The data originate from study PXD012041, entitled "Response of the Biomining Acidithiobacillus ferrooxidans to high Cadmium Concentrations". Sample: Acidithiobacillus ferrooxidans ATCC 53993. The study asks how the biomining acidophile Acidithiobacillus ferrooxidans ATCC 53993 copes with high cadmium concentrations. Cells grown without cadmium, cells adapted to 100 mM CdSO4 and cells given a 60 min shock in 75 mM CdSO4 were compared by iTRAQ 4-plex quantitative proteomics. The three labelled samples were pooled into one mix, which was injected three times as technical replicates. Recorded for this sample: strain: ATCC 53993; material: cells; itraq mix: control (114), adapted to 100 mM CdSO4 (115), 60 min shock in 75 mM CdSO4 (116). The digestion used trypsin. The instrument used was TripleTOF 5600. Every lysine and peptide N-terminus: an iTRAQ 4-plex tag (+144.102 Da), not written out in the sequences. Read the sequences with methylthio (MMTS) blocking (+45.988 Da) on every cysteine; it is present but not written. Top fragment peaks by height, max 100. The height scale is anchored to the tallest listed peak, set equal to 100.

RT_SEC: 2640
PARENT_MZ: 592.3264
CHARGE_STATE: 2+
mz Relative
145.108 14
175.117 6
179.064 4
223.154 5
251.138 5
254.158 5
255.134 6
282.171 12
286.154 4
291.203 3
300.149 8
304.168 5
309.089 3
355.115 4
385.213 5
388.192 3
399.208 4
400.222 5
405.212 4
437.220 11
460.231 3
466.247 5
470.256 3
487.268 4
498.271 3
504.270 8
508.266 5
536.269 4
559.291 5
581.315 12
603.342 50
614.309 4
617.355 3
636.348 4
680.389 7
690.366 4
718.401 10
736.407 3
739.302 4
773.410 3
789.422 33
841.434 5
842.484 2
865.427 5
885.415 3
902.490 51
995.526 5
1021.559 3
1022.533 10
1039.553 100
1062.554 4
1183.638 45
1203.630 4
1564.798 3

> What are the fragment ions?
y1 = 175.12; y3 = 405.21; y4 = 504.27; y5 = 603.34; y7 = 789.42; y8 = 902.49; b1 = 282.17; b4 = 581.32; b5 = 680.39; y2-H2O = 286.15; whole tag = 145.11

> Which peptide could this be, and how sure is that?
HLADVVTER - confident

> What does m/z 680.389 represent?
m/z 680.389 is labelled b5, which refers to the first 5 residues (HLADV), charge 1+.

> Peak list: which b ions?
b1, b4 and b5.